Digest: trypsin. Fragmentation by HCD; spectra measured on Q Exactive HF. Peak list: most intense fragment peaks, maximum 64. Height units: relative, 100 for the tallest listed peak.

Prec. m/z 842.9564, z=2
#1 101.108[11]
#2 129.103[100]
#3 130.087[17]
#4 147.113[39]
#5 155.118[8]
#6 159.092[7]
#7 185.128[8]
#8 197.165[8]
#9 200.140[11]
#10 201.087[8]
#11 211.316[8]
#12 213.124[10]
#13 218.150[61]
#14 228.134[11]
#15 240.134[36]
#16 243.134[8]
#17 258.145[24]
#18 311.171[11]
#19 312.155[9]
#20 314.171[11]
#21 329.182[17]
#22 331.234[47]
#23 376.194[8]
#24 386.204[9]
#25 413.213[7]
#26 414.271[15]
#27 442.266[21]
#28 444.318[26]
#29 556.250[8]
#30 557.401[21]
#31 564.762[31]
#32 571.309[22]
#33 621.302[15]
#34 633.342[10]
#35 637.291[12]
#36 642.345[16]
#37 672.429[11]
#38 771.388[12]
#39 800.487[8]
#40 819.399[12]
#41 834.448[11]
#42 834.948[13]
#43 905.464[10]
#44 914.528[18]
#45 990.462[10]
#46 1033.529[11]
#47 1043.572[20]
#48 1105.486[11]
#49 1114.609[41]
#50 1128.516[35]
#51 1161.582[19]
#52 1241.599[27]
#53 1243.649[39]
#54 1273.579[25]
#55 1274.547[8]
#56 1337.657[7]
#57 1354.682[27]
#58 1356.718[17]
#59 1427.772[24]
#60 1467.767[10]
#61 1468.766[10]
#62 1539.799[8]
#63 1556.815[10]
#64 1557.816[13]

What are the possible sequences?
KEALEAENQDLLLAK
Assignment confidence: 90%
Other contenders: none

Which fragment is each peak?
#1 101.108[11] a1
#2 129.103[100] y1-H2O
#3 130.087[17] y1-NH3
#4 147.113[39] y1
#5 155.118[8] unassigned
#6 159.092[7] unassigned
#7 185.128[8] int AL
#8 197.165[8] unassigned
#9 200.140[11] y2-H2O
#10 201.087[8] int EA
#11 211.316[8] unassigned
#12 213.124[10] unassigned
#13 218.150[61] y2
#14 228.134[11] unassigned
#15 240.134[36] b2-H2O
#16 243.134[8] int LE
#17 258.145[24] b2
#18 311.171[11] b3-H2O
#19 312.155[9] b3-NH3
#20 314.171[11] int EAL
#21 329.182[17] b3
#22 331.234[47] y3
#23 376.194[8] unassigned
#24 386.204[9] unassigned
#25 413.213[7] unassigned
#26 414.271[15] a4
#27 442.266[21] b4
#28 444.318[26] y4
#29 556.250[8] b10-NH3^2
#30 557.401[21] y5
#31 564.762[31] b10^2
#32 571.309[22] b5
#33 621.302[15] b11^2
#34 633.342[10] unassigned
#35 637.291[12] unassigned
#36 642.345[16] b6
#37 672.429[11] y6
#38 771.388[12] b7
#39 800.487[8] y7
#40 819.399[12] unassigned
#41 834.448[11] prec-NH3^2
#42 834.948[13] prec-NH3^2 M+1
#43 905.464[10] unassigned
#44 914.528[18] y8
#45 990.462[10] unassigned
#46 1033.529[11] unassigned
#47 1043.572[20] y9
#48 1105.486[11] unassigned
#49 1114.609[41] y10
#50 1128.516[35] b10
#51 1161.582[19] unassigned
#52 1241.599[27] b11
#53 1243.649[39] y11
#54 1273.579[25] unassigned
#55 1274.547[8] unassigned
#56 1337.657[7] b12-NH3
#57 1354.682[27] b12
#58 1356.718[17] unassigned
#59 1427.772[24] y13
#60 1467.767[10] b13
#61 1468.766[10] b13 M+1
#62 1539.799[8] y14-NH3
#63 1556.815[10] y14
#64 1557.816[13] y14 M+1